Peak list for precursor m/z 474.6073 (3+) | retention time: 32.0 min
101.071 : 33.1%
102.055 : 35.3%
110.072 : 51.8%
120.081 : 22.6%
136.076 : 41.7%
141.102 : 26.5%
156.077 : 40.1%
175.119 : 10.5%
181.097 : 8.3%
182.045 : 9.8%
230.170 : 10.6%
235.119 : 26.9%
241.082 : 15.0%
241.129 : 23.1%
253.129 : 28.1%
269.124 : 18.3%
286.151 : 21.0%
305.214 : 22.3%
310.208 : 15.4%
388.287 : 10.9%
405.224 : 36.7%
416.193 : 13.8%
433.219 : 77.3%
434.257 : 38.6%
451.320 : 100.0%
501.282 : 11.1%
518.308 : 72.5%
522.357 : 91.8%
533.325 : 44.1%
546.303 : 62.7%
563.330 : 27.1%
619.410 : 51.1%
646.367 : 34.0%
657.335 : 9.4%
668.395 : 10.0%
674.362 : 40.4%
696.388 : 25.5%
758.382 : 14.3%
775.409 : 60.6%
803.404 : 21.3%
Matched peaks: y1+ at 451.320, y2+ at 522.357, b3+ at 433.219, a4+ at 518.308, b4+ at 546.303, a6+ at 775.409, y3+ at 619.410, b5+ at 674.362, a3+ at 405.224, imm. E at 102.055, a5+ at 646.367, imm. Q at 101.071, imm. F at 120.081, cleaved tag at 305.214, b6+ at 803.404, b2+ at 286.151, b2-NH3+ at 269.124, y3++ at 310.208, b3-NH3+ at 416.193, b5-NH3+ at 657.335
Putative IDs:
1. REFIQEPAK(+304.21) 99%
Formula: C58[13C]7H105N15[15N]2O18 | Theoretical neutral mass: 1420.7999 Da | Intensity explained: 64% | Protein match: Protein arginine N-methyltransferase 5 (PRMT5, O14744) | Location: 52-60 | Precursor neutral mass: 1420.800 Da

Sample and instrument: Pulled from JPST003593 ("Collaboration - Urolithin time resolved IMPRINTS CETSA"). organism=Homo sapiens. Time-resolved IMPRINTS-CETSA was used to profile changes in protein thermal stability and abundance in HEK293 cells treated with urolithin. Cells from three biological replicates treated with DMSO or urolithin for 30 min, 2 h, 6 h and 12 h were heated and multiplexed with TMT16 labels, and each multiplex was fractionated before LC-MS. Sample details: strain: HEK293; material: cells; fraction: 2. Proteolysis: trypsin. The measurements used Q Exactive as the mass spectrometer and HCD for fragmentation.